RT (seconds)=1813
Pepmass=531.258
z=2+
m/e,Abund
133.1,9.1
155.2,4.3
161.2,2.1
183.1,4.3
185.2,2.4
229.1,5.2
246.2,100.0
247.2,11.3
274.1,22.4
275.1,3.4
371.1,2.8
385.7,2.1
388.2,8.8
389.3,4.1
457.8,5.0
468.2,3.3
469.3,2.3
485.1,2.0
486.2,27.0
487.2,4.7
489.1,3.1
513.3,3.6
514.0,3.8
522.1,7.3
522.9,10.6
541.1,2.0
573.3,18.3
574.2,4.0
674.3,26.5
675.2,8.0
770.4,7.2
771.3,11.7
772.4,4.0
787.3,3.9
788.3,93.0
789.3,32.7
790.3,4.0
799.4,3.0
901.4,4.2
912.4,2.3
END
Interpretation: C[Carbamidomethyl]INTSPGFR[Label:13C(6)15N(4)]
ID confidence: near certain, 99%
Molecular formula: C38[13C]6H70N10[15N]4O14S
Share of listed intensity explained: 81%
Protein: Cartilage oligomeric matrix protein (COMP, A0A8D2BJ94)
Taxon: Sus scrofa
Measured neutral mass: 1060.501 Da
Order taken from the database: P6-F8
Peak assignments:
- a2, 246.2
- y7, 788.3
- y7 isotope, 789.3
- y4, 486.2
- y6, 674.3
- b2, 274.1
- y5, 573.3
- y7-NH3, 771.3
- a1, 133.1
- b3, 388.2
- y6 isotope, 675.2
- y7-H2O, 770.4
- y4 isotope, 487.2
- y8, 901.4
- y7-NH3 isotope, 772.4
- y5 isotope, 574.2
- y4-H2O, 468.2
- b4, 489.1
- y1, 185.2

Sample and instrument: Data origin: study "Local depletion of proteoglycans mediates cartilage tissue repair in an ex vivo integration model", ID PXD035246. Source species: Sus scrofa domesticus. Porcine articular cartilage explants were injured (cut) or left uninjured and cultured to study how damaged cartilage surfaces integrate. Newly synthesized proteins were labelled by pulsed SILAC (heavy arginine and lysine for 7 days after a light pre-culture) and the integration tissue was analysed by proteomics. Conditions of this sample: material: articular cartilage explant; medium: SILAC DMEM with 10% dialyzed FBS, heavy arginine and lysine. The peptides result from digestion with trypsin. The instrument was Orbitrap Fusion Lumos, and the fragmentation method was HCD. Fragment masses are of low resolution, good to about 0.5 m/z.